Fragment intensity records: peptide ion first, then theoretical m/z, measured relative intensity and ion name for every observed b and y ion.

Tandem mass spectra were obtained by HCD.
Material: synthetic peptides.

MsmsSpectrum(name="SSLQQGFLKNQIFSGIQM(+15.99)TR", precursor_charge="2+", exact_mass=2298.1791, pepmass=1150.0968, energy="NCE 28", mzs=np.array([175.119, 276.167, 416.214, 544.273, 551.261, 601.294, 721.366, 748.362, 808.398, 861.446, 878.464, 942.493, 955.467, 989.541, 1006.523, 1063.065, 1068.551, 1103.584, 1106.581, 1196.609, 1310.652, 1344.727, 1438.747, 1551.831]), intensities=np.array([29, 8, 12, 42, 42, 12, 33, 17, 79, 46, 33, 38, 96, 17, 54, 33, 17, 33, 12, 29, 100, 50, 50, 12]), ion=["y1", "y2", "b4", "b5", "y4", "b6", "y6", "b7", "y7", "b8", "y15(2+)", "y16(2+)", "y8", "b9", "y17(2+)", "y18(2+)", "y9", "b10", "y19(2+)", "y10", "y11", "b12", "y12", "y13"])

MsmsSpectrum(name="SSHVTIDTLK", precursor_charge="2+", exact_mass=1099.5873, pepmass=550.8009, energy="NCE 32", mzs=np.array([147.113, 175.071, 260.197, 312.130, 361.245, 370.682, 411.199, 421.206, 463.769, 476.271, 507.285, 512.246, 589.356, 625.330, 690.403, 740.357, 789.472, 841.405, 926.531, 954.489]), intensities=np.array([44, 4, 15, 76, 31, 2, 30, 2, 100, 13, 16, 12, 10, 6, 62, 11, 47, 8, 6, 2]), ion=["y1", "b2", "y2", "b3", "y3", "b7(2+)", "b4", "b8(2+)", "y8(2+)", "y4", "y9(2+)", "b5", "y5", "b6", "y6", "b7", "y7", "b8", "y8", "b9"])

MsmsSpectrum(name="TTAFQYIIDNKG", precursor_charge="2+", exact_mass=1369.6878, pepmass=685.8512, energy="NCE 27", mzs=np.array([203.103, 204.134, 274.140, 318.177, 421.208, 433.204, 475.751, 546.288, 549.267, 584.803, 635.327, 648.335, 659.372, 712.330, 822.436, 825.414, 938.498, 950.494, 1053.525, 1097.563, 1168.600, 1269.647]), intensities=np.array([76, 20, 53, 53, 25, 90, 6, 94, 27, 4, 4, 1, 59, 19, 100, 15, 5, 57, 3, 63, 72, 3]), ion=["b2", "y2", "b3", "y3", "b4", "y4", "y8(2+)", "y5", "b5", "y10(2+)", "y11(2+)", "b11(2+)", "y6", "b6", "y7", "b7", "b8", "y8", "b9", "y9", "y10", "y11"])

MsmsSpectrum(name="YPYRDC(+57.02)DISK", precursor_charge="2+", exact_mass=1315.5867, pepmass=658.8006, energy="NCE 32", mzs=np.array([147.113, 234.145, 347.229, 485.690, 528.743, 542.232, 577.269, 585.748, 622.286, 695.315, 970.372, 1056.478, 1083.456, 1153.531, 1170.488]), intensities=np.array([36, 56, 20, 22, 6, 3, 34, 4, 10, 9, 100, 6, 27, 11, 16]), ion=["y1", "y2", "y3", "b7(2+)", "y8(2+)", "b8(2+)", "y9(2+)", "b9(2+)", "y5", "b5", "b7", "y8", "b8", "y9", "b9"])

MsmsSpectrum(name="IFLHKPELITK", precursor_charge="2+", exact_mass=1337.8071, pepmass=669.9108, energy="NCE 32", mzs=np.array([147.113, 248.160, 261.160, 361.245, 374.244, 433.250, 474.329, 483.293, 489.792, 511.303, 539.835, 546.334, 596.858, 603.371, 613.369, 639.398, 700.424, 828.519, 865.493, 965.578, 978.577, 1078.662, 1091.661, 1192.709, 1225.730]), intensities=np.array([23, 60, 55, 11, 5, 2, 12, 62, 12, 26, 31, 4, 3, 2, 25, 30, 100, 51, 8, 33, 17, 15, 17, 3, 1]), ion=["y1", "y2", "b2", "y3", "b3", "b7(2+)", "y4", "y8(2+)", "b8(2+)", "b4", "y9(2+)", "b9(2+)", "b10(2+)", "y5", "y10(2+)", "b5", "y6", "y7", "b7", "y8", "b8", "y9", "b9", "b10", "y10"])

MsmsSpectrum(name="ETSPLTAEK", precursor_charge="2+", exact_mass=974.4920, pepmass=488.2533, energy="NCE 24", mzs=np.array([147.113, 231.098, 276.155, 318.130, 329.692, 347.193, 373.208, 423.732, 448.240, 561.324, 658.377, 745.409, 846.457]), intensities=np.array([9, 11, 7, 2, 100, 26, 43, 1, 48, 13, 57, 35, 3]), ion=["y1", "b2", "y2", "b3", "y6(2+)", "y3", "y7(2+)", "y8(2+)", "y4", "y5", "y6", "y7", "y8"])